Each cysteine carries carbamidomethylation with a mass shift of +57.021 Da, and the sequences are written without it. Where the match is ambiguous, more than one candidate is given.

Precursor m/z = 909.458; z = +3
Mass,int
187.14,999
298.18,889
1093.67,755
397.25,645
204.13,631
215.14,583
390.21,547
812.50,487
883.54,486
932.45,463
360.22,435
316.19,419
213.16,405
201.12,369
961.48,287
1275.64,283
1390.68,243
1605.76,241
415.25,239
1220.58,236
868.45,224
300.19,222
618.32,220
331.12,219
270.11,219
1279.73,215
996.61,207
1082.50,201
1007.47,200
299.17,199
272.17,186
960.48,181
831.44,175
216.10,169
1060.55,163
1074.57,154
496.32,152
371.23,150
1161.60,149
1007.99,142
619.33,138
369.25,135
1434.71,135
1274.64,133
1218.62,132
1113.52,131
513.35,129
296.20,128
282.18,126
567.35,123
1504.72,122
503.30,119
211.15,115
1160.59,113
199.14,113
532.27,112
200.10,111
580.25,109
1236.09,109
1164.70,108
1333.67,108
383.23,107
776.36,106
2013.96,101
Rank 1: TLTVVAQPGDYFTLCKPGM(ox)VGDGVGK (confidence 90%)
Mods: oxidation on M19; Chemical formula: C120H192N30O38S2; Calculated monoisotopic mass: 2725.3455 Da; Explained intensity: 54%; Bonds covered: 12 of 25; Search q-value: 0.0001; Order not shown by the fragments: T1-L2, V5-Q7, P8-F12, P17-V20, G21-D22, G23-V24, G25-K26
Fragment ions: 187.14 = a2, 199.14 = internal-VV, 200.10 = internal-AQ, 201.12 = internal-TV, 204.13 = y2, 215.14 = b2, 270.11 = internal-PGD, 282.18 = internal-TVV-18, 298.18 = b3-18, 299.17 = internal-VAQ, 300.19 = internal-TVV, 316.19 = b3, 360.22 = y4, 371.23 = internal-TVVA, 397.25 = b4-18, 415.25 = b4, 496.32 = b5-18, 532.27 = y6, 567.35 = b6-18, 868.45 = y10-64, 932.45 = y10, 1007.47 = y19(2+), 1060.55 = y11, 1220.58 = y12, 1274.64 = b12-18, 1275.64 = b12-17, 1333.67 = y13, 1434.71 = y14, 2013.96 = y19
Probably mixed in: VITNDGGSIENVDIWGK, 2+, precursor 908.96. Ions: 213.16 = b2, 390.21 = y3, 503.30 = y4, 618.32 = y5, 831.44 = y7, 960.48 = y8, 1160.59 = y10

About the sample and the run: Sample from Microbacterium sp. Sample details: strain: HG3. enzyme=trypsin. Instrument: Q Exactive HF.